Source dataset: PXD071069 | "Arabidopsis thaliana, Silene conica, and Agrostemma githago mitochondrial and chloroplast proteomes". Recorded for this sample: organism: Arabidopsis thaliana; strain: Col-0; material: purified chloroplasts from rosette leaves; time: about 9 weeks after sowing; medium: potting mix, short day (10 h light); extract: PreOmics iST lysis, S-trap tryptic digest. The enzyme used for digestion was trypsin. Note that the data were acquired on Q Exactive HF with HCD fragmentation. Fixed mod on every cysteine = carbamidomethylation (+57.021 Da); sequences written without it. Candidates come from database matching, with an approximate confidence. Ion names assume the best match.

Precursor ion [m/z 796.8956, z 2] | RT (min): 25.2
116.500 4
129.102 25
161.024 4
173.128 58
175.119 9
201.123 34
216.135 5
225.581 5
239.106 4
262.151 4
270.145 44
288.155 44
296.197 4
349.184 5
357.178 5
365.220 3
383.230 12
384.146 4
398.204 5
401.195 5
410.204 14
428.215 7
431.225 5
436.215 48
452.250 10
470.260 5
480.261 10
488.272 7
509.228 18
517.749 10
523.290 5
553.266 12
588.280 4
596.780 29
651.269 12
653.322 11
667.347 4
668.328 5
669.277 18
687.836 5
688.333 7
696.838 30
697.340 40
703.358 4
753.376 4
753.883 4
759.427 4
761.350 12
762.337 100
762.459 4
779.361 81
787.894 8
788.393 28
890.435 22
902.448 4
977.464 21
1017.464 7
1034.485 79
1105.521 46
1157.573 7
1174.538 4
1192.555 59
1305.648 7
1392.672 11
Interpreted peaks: y1 +R (175.119), y2 +S (262.151), y3 +S (349.184), y4 +S (436.215), y7 +PND (762.337), y8 +K (890.435), y9 +S (977.464), y10 +G (1034.485), y10²⁺ (517.749), y11 +A (1105.521), y11²⁺ (553.266), y12 +S (1192.555), y12²⁺ (596.780), y13 +L (1305.648), y13²⁺ (653.322), y14 +S (1392.672), y14²⁺ (696.838), y15²⁺ +L (753.376), b2 +SL (201.123), b3 +S (288.155), b5 +LS (488.272), b8 +AGS (703.358), b12 (1157.573), y10-NH3 (1017.464), y10-NH3²⁺ (509.228), y12-H2O (1174.538), y14-H2O²⁺ (687.836), b3-H2O (270.145), b4-H2O (383.230), b5-H2O (470.260), a2 (173.128), precursor-H2O²⁺ (787.894), internal SK (216.135), y14-H2O²⁺ isotope (688.333), y14²⁺ isotope (697.340), y15²⁺ isotope (753.883)
Proposed sequence: SLSLSAGSKPNDSSSR (very strong, 99%)
Precursor error: -2.2 ppm
Backbone bonds with an ion: 13 of 15
Neutral mass: 1591.777 Da
Order taken from the database: P10-D12